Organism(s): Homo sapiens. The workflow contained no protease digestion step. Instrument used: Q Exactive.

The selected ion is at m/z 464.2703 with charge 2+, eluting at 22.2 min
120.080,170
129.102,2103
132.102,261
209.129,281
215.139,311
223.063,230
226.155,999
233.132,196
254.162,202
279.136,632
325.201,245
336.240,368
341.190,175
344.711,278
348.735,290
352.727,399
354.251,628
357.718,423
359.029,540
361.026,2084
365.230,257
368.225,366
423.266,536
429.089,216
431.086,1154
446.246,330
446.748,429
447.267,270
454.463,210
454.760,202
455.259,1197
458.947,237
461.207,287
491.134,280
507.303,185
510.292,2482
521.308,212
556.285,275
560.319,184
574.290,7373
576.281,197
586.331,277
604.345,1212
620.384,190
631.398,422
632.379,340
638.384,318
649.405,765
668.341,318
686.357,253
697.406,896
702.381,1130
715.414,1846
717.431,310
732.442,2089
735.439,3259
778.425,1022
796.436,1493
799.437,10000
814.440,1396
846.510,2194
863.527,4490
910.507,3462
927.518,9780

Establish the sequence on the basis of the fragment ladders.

The precursor ion (m/z 464.2703, charge 2+) has a neutral mass of 926.526 Da.

y-ion ladder, read starting at the C-terminus, from H2O plus a proton (19.018):
y1 132.102: +113.084 = L/I
y2 279.136: +147.034 = M(+15.99)
y ion 574.290: +295.154 = a gap, not read here
y ion 702.381: +128.091 = K
y ion 799.437: +97.056 = P
Remaining mass between the last y ion and MH+: 128.10 = K

Reading the b ions from the N-terminus, with a proton (1.007) as the start:
b2 226.155: +225.148 = a mass that would fit K + P
b3 354.251: +128.096 = K
b ion 649.405: +295.154 = a gap, not read here
b ion 796.436: +147.031 = M(+15.99)
Last b ion to MH+ minus water: 113.09 = L/I

That gives KPK[295.154]M[+15.9949]L; these steps do not settle the rest. Each L may be isoleucine.

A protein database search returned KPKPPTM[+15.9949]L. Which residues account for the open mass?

PPT weighs 295.153, for the gap of 295.154.
Calculated mass 926.526 Da; observed 926.526 Da.

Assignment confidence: confident
What each peak is: 132.102: y1 | 209.129: b2-NH3 | 215.139: y2-CH4SO | 226.155: b2 | 279.136: y2 | 325.201: b6(2+) | 336.240: b3-H2O | 354.251: b3 | 455.259: p-H2O(2+) | 510.292: y5-CH4SO | 521.308: internal PKPPT | 556.285: y5-H2O | 574.290: y5 | 631.398: b6-H2O | 632.379: b6-NH3 | 638.384: y6-CH4SO | 649.405: b6 | 668.341: internal PKPPTM[+15.9949] | 702.381: y6 | 732.442: b7-CH4SO | 735.439: y7-CH4SO | 778.425: b7-H2O | 796.436: b7 | 799.437: y7